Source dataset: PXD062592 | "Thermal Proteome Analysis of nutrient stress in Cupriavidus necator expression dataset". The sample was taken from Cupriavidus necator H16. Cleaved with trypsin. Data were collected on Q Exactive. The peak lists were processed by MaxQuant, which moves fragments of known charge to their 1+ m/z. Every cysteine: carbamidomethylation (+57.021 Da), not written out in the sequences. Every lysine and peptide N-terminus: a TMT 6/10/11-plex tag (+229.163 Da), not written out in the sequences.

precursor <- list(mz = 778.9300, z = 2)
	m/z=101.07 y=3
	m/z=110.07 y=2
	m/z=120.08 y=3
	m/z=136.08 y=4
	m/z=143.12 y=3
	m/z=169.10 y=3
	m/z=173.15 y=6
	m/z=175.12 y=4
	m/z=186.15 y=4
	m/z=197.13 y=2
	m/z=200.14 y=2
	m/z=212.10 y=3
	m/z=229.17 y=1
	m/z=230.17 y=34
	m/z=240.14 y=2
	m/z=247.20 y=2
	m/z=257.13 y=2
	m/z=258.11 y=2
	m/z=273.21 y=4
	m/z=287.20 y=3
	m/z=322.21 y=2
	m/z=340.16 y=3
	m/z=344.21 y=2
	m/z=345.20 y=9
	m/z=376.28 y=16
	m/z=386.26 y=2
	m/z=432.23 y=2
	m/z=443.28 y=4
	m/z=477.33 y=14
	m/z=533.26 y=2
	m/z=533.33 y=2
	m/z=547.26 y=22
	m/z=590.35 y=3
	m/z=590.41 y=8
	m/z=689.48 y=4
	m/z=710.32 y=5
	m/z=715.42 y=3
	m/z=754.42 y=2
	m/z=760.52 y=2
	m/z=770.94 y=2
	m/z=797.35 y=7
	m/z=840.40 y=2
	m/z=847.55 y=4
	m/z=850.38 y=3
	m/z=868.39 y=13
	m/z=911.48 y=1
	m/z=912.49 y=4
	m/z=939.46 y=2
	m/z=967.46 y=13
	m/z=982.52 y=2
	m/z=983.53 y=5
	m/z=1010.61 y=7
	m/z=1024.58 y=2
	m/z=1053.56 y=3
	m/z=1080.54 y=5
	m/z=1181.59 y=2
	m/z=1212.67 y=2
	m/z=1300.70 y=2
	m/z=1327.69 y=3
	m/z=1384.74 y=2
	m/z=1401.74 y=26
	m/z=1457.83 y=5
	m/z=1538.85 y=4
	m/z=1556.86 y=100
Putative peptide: DSDYSAVITK - high
Modifications: only the fixed ones | Calculated mass: 1555.8499 Da | Precursor mass error: -2.9 ppm | Cleavages seen: 9 of 9 | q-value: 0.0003 | From protein: ABC-type transporter, periplasmic component: HAAT family (livK1, Q0K8G3) | Organism: Cupriavidus necator | Neutral mass: 1555.845 Da | Specificity: one end was not made by the enzyme | Residues whose order the peaks leave open: none
Interpreted peaks: 136.08: imm. Y; 230.17: tag ion; 345.20: b1; 376.28: y1; 432.23: b2; 477.33: y2; 547.26: b3; 590.41: y3; 689.48: y4; 710.32: b4; 760.52: y5; 797.35: b5; 840.40: a6; 847.55: y6; 850.38: b6-H2O; 868.39: b6; 939.46: a7; 967.46: b7; 1010.61: y7; 1080.54: b8; 1181.59: b9; 1212.67: y9; 1556.86: precursor